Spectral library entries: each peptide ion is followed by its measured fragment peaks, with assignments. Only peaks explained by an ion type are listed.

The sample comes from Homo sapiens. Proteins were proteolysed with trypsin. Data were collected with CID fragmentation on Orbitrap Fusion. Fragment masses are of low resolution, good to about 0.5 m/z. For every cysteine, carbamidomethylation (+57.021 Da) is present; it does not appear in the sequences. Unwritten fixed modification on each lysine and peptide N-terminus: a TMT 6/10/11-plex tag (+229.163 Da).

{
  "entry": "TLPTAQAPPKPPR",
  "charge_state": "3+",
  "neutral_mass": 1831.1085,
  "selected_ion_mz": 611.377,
  "msms": [[331.22,0.230,"b(1)"],[444.31,0.537,"b(2)"],[460.82,0.939,"y(6)²⁺"],[595.96,0.192,"y(9)²⁺"],[605.62,0.822,"parent-H2O³⁺"],[624.45,0.193,"b(4)-H2O"],[642.55,0.191,"b(4)"],[694.99,0.787,"y(11)²⁺"],[713.52,0.203,"b(5)"],[732.68,0.375,"b(10)²⁺"],[751.60,0.370,"y(12)²⁺"],[823.63,0.181,"y(5)"],[841.50,0.283,"b(6)"],[912.53,0.413,"b(7)"],[920.60,1.000,"y(6)"],[921.63,0.267,"y(6) isotope"]]
}
Posterior probability: 99%

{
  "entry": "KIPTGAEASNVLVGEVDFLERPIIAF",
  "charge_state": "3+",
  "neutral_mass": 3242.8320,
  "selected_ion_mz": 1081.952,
  "msms": [[714.69,0.339,"b(10)²⁺"],[716.41,0.191,"y(6)"],[764.08,0.647,"b(11)²⁺"],[820.48,0.368,"b(12)²⁺"],[845.49,0.130,"y(7)"],[870.24,0.866,"b(13)²⁺"],[895.76,0.124,"b(21)³⁺"],[898.69,0.162,"b(4)"],[963.30,0.291,"b(15)²⁺"],[966.02,0.275,"y(17)²⁺"],[1003.65,0.987,"b(24)³⁺ or b(16)-H2O²⁺"],[1012.83,0.204,"b(16)²⁺"],[1027.22,0.758,"b(25)³⁺"],[1105.66,0.107,"y(9)"],[1200.39,0.217,"b(19)²⁺"],[1220.76,0.235,"y(10)"],[1221.63,0.129,"y(10) isotope"],[1264.86,0.384,"b(20)²⁺"],[1343.01,1.000,"b(21)²⁺"],[1448.12,0.180,"b(23)²⁺"],[1505.88,0.414,"y(13)"],[1506.86,0.213,"y(13) isotope"]]
}
Posterior probability: 99%